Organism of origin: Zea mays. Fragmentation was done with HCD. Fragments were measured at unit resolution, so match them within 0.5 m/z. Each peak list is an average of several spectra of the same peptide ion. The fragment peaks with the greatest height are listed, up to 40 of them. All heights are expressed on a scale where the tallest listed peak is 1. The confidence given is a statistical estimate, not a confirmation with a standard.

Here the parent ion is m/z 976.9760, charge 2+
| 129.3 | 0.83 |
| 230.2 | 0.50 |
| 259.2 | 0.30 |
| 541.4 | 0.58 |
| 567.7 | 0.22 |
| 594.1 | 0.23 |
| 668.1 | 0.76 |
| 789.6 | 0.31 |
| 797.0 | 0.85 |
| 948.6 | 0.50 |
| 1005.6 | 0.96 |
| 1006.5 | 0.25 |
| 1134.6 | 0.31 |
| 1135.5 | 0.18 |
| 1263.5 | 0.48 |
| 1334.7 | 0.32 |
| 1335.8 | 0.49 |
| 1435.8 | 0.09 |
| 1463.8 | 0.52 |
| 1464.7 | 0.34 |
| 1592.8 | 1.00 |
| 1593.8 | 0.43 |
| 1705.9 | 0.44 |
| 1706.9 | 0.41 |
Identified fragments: y8 at 948.6, b5 at 541.4, b7 +TF at 789.6, b9 +TD at 1005.6, b10 +E at 1134.6, b10 2+ at 567.7, b11 +E at 1263.5, b12 +A at 1334.7, b12 2+ at 668.1, b13 +E at 1463.8, b14 +E at 1592.8, b14 2+ at 797.0, b15 +L at 1705.9, a2 at 230.2, a13 at 1435.8, b9 iso1 at 1006.5, b10 iso1 at 1135.5, b13 iso1 at 1464.7, b14 iso1 at 1593.8, b15 iso1 at 1706.9
Best hit: TRPSVTFTDEEAEELTK - firm, 99%
Modified residues: none
Elemental formula: C83H133N21O33
Share of listed intensity explained: 84%
Bond coverage: 9 of 16
Order not fixed by the main ion series: T1-V5, T6-F7, T8-D9, T16-K17